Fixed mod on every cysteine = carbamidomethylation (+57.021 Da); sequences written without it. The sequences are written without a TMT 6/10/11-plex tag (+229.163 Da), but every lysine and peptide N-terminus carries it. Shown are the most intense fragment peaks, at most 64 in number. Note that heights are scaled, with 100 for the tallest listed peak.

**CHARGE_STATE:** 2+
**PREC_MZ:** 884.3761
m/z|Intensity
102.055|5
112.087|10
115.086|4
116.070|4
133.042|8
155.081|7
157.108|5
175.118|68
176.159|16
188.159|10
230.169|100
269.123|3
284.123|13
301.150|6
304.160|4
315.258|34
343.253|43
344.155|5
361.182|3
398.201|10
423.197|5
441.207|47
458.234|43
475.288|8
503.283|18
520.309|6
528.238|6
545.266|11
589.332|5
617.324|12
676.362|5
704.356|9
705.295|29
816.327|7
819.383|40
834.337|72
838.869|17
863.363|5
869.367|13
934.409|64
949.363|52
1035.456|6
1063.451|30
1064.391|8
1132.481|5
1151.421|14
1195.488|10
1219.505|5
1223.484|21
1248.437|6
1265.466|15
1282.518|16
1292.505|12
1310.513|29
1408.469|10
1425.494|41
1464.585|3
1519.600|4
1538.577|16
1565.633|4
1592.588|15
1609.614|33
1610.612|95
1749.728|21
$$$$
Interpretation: LCNSDDECSPGER [secure]
PTMs: only the fixed ones; Chemical formula: C65[13C]4H111N20[15N]O29S2; Precursor mass error: -1.5 ppm; Explained intensity: 76%; Cleavages seen: 12 of 12; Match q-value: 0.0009; Species: Nematostella vectensis; Measured neutral mass: 1766.738 Da; Order taken from the database: none
What each peak is: 102.055 = imm E | 112.087 = imm R-NH3 | 133.042 = imm C(cam) | 155.081 = internal PG | 157.108 = y1-H2O | 175.118 = y1 | 230.169 = tag ion | 284.123 = internal PGE | 304.160 = y2 | 315.258 = a1 | 343.253 = b1 | 344.155 = y3-NH3 | 361.182 = y3 | 441.207 = y4-NH3 | 458.234 = y4 | 475.288 = a2 | 503.283 = b2 | 528.238 = y5-NH3 | 545.266 = y5 | 589.332 = a3 | 617.324 = b3 | 676.362 = a4 | 704.356 = b4 | 705.295 = y6 | 816.327 = y7-H2O | 819.383 = b5 | 834.337 = y7 | 934.409 = b6 | 949.363 = y8 | 1035.456 = a7 | 1063.451 = b7 | 1064.391 = y9 | 1151.421 = y10 | 1195.488 = a8 | 1223.484 = b8 | 1248.437 = y11-NH3 | 1265.466 = y11 | 1282.518 = a9 | 1292.505 = b9-H2O | 1310.513 = b9 | 1408.469 = y12-NH3 | 1425.494 = y12 | 1464.585 = b11

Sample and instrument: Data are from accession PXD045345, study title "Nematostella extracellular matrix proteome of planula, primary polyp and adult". The sample comes from Nematostella vectensis. The sample: material: decellularized mesoglea (extracellular matrix). Proteolysis: trypsin. The mass spectrometer used for acquisition was Q Exactive.